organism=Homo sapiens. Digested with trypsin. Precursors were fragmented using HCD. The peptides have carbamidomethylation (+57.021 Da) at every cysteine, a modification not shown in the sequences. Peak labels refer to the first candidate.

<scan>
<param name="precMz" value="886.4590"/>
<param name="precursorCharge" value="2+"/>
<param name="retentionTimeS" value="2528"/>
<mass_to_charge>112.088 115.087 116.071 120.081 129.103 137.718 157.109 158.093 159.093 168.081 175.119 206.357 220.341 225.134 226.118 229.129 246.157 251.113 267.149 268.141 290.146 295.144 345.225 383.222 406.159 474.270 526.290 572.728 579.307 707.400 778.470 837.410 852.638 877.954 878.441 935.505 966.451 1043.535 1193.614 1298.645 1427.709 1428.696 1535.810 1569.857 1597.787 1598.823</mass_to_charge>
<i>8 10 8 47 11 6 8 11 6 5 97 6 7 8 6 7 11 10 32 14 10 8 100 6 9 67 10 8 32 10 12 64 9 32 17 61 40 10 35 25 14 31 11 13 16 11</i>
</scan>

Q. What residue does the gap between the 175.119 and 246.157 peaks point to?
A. Difference 71.038, in line with alanine (A) (residue mass 71.037).

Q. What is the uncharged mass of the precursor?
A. 1770.903 Da, the result of (m/z minus 1.00728) times 2.

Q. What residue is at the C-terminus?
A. R (arginine).

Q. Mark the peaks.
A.
y1 +R 175.119
y2 +A 246.157
y3 +V 345.225
y4 +E 474.270
y7 +SFE 837.410
y8 +E 966.451
y10 +KV 1193.614
b2 +FF 295.144
b4 +QR 579.307
b5 +K 707.400
b7 +VE 935.505
b10 +SFE 1298.645
b11 +E 1427.709
b13 +VA 1597.787
y1-H2O 157.109
y1-NH3 158.093
y2-NH3 229.129
a2 267.149
precursor-NH3++ 877.954
int. FEE 406.159
imm R-NH3 112.088
imm F 120.081

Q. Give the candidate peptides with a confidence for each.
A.
* FFQRKVESFEEVAR | secure, 99%

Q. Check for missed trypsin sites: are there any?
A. Missed after R4 and K5; count 2.

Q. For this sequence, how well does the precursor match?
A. The calculated m/z equals 886.4599; accordingly, the error equals -1.1 ppm.

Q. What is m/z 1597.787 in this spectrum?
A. That peak, m/z 1597.787, is b13: the first 13 residues (FFQRKVESFEEVA), charge 1+.